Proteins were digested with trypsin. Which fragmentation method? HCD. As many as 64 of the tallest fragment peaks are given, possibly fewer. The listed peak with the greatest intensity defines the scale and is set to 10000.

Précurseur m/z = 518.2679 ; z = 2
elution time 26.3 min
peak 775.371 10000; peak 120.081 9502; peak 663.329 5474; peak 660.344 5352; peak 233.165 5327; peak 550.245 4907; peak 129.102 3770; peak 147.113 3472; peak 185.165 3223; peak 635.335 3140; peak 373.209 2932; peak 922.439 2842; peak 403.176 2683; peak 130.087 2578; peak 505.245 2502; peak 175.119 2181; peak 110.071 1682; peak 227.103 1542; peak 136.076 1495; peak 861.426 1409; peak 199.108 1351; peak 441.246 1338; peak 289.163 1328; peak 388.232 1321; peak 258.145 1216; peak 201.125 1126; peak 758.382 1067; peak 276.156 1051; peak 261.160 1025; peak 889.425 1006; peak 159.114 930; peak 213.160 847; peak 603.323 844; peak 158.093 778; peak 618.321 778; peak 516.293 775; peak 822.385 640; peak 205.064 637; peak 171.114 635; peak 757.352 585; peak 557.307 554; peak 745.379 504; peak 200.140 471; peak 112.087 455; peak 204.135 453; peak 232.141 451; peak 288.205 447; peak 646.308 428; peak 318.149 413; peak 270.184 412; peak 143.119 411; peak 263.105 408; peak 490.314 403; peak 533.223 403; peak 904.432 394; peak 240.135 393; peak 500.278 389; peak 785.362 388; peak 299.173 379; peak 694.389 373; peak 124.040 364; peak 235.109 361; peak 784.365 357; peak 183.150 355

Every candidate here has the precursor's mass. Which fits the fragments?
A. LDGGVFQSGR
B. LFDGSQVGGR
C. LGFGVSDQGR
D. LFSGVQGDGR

Option B: LFDGSQVGGR.

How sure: 0.90
Peak labels: 112.09: Imm-R-NH3, 120.08: Imm-F, 158.09: y1-NH3, 175.12: y1, 232.14: y2, 233.17: a2, 235.11: internal-FD-CO, 261.16: b2, 263.11: internal-FD, 289.16: y3, 388.23: y4, 516.29: y5, 603.32: y6, 660.34: y7, 775.37: y8, 904.43: y9-H2O, 922.44: y9